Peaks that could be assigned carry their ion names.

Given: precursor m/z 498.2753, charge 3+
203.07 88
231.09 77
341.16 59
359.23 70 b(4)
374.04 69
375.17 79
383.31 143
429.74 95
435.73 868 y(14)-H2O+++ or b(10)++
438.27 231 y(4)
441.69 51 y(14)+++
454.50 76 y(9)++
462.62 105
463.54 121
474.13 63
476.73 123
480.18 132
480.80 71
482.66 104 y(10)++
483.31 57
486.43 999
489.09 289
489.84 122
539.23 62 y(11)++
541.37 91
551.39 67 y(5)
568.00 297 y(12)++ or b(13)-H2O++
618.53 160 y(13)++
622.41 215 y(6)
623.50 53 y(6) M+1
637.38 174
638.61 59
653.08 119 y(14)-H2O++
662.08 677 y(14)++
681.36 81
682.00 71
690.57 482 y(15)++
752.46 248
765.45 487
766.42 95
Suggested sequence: LGSTGIGDGIAIPHGK 99%
PTMs: none | Precursor neutral mass: 1491.804 Da | Order taken from the database: D8-I10, P13-K16

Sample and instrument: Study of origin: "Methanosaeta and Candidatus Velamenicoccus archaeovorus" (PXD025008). Sample conditions: run type: fraction series; organism: Methanosaeta and Candidatus Velamenicoccus archaeovorus (enrichment culture); material: cells; medium: methanogenic medium with limonene as carbon source; fraction: gel slice 10. The peptides result from digestion with trypsin. The measurements used LTQ Orbitrap Velos as the mass spectrometer and CID for fragmentation. Fragment masses are of low resolution, good to about 0.5 m/z.